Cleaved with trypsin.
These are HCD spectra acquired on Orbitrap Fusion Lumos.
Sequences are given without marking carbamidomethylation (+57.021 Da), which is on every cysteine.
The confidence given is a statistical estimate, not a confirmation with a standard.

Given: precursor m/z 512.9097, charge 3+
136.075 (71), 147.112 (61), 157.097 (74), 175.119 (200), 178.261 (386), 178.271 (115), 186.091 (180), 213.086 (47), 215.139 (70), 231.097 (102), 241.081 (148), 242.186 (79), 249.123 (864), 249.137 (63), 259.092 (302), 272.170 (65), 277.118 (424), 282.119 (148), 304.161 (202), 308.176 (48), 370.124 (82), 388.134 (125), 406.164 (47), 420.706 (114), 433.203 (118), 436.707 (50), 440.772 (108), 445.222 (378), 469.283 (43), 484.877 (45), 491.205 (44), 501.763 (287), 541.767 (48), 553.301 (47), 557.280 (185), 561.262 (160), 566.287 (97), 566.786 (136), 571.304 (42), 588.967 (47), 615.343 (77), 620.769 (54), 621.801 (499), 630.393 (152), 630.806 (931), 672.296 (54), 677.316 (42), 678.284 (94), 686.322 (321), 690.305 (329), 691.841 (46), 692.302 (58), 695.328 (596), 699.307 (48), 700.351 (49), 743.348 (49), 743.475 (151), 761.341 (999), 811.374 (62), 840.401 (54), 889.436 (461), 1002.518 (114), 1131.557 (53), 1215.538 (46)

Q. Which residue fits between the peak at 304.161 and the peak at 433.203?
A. Here the gap is 129.042, a match for glutamate (E) with its residue mass of 129.043.

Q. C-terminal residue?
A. Arginine, symbol R.

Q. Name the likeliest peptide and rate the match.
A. {"FEEEIKAEQEER": 0.99}

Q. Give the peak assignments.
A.
  761.341 y(6)
  630.806 y(10)^2
  249.123 a(2)
  695.328 y(11)^2
  621.801 y(10)-H2O^2
  889.436 y(7)
  277.118 b(2)
  445.222 y(7)^2
  690.305 y(5)
  686.322 y(11)-H2O^2
  259.092 internal EE
  501.763 y(8)^2
  304.161 y(2)
  175.119 y(1)
  557.280 y(9)-H2O^2
  561.262 y(4)
  241.081 internal EE-H2O
  388.134 internal EEE
  433.203 y(3)
  1002.518 y(8)
  231.097 internal EE-CO
  566.287 y(9)^2
  370.124 internal EEE-H2O
  242.186 internal IK
  672.296 y(5)-H2O
  1131.557 y(9)
  436.707 y(7)-NH3^2
  406.164 b(3)

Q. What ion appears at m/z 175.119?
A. The peak at m/z 175.119 comes from y(1), that is, the last residue (R), charge 1+.

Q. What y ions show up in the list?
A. y1, y2, y3, y4, y5, y6, y7, y8, y9, y10 and y11.